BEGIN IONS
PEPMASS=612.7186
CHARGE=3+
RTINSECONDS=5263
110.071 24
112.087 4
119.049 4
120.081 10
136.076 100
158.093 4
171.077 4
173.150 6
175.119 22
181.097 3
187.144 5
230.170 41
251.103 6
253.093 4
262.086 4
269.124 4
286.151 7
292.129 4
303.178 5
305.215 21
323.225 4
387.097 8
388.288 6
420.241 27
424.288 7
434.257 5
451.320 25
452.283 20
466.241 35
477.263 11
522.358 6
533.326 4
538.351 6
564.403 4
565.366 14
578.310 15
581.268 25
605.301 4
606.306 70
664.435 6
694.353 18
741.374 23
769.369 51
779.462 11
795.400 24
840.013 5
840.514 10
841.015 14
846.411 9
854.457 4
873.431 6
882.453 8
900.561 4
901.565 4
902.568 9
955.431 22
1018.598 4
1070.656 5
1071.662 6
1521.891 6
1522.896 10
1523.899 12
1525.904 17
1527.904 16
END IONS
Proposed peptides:
1) (tmtpro)-FLVDSSK(tmtpro)K(tmtpro) [probable]
Modified residues: a TMTpro tag on the N-terminus, a TMTpro tag on K7 and a TMTpro tag on K8
Chemical formula: C66[13C]21H145N13[15N]6O22
Cleavages seen: 5 of 7
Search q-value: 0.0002
Taxon: Homo sapiens
Measured neutral mass: 1835.134 Da
Fragment ions:
451.320: y1
305.215: whole tag
452.283: b1
565.366: b2
779.462: b4
120.081: imm F
424.288: a1
664.435: b3

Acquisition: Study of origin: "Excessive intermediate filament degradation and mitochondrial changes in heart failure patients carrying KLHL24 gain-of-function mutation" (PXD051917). Taxonomy: Homo sapiens. Digestion was done with trypsin. The mass spectrometer used was Orbitrap Exploris 480, with HCD as the fragmentation method.